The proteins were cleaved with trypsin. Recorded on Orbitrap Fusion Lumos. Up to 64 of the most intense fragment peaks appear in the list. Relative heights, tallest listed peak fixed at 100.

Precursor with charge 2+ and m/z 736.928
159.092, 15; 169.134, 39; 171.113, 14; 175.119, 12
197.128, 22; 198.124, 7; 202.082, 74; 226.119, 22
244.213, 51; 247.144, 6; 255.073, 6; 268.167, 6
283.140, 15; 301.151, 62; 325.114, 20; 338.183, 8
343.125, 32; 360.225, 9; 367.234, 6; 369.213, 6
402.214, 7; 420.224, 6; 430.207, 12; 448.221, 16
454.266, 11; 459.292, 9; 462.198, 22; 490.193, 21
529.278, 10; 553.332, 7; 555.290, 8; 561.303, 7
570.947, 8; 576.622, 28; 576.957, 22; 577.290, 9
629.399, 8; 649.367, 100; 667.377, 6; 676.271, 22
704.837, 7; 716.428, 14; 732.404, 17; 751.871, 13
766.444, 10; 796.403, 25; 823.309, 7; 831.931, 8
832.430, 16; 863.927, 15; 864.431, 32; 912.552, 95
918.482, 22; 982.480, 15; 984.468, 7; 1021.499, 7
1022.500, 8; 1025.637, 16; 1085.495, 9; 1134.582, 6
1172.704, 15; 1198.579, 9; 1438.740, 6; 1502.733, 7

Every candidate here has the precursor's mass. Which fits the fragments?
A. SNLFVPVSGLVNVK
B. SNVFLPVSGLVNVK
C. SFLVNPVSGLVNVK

Choose B, SNVFLPVSGLVNVK. Matched b and y ions by option: 7 for A, 11 for B and 6 for C.

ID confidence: 99%
Peak labels: {"y3": 360.225, "y4": 459.292, "y6": 629.399, "y7": 716.428, "y9": 912.552, "y10": 1025.637, "y11": 1172.704, "b2": 202.082, "b3": 301.151, "b4": 448.221, "b5": 561.303, "b3-H2O": 283.140, "b4-H2O": 430.207, "a4": 420.224, "internal PVSGL": 454.266, "internal PVSGLV": 553.332}